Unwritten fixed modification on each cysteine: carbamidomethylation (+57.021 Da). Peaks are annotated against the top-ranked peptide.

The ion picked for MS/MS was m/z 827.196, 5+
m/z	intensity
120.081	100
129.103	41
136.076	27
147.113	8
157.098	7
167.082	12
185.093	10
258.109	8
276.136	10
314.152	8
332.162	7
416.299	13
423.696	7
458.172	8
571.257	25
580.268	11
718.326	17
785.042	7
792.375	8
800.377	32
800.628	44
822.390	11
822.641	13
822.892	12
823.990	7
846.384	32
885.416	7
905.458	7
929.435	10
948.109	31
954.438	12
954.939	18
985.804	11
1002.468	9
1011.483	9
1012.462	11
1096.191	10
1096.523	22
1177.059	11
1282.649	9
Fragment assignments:
147.113 y1
416.299 y3
905.458 y7
885.416 y22+++
948.109 y24+++
985.804 y25+++
1096.191 y28+++
458.172 b4
571.257 b5
718.326 b6
846.384 b7
129.103 y1-H2O
1012.462 b9-H2O
157.098 internal PS-CO
167.082 internal PS-H2O
185.093 internal PS
276.136 internal FQ
314.152 internal PSF-H2O
332.162 internal PSF
120.081 imm(F)
136.076 imm(Y)
1096.523 y28+++ isotope
Potential peptides:
#1 CPEALFQPSFLGMESCGIHETVYNSIMKCDVDIRK [90%]
PTMs: only the fixed ones
Elemental formula: C178H279N47O56S5
Explained intensity: 64%
Backbone bonds with an ion: 10 of 34
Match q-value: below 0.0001

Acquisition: Species: Bombyx mori. Silkworm proteins, HILIC-enriched and trypsin-digested in solution (or gel bands in-gel digested), run on an Ultimate 3000 nano-HPLC with PepMap precolumn and a Q Exactive HF by LC-MS/MS. Digestion protease: trypsin. Setup: Q Exactive HF, HCD.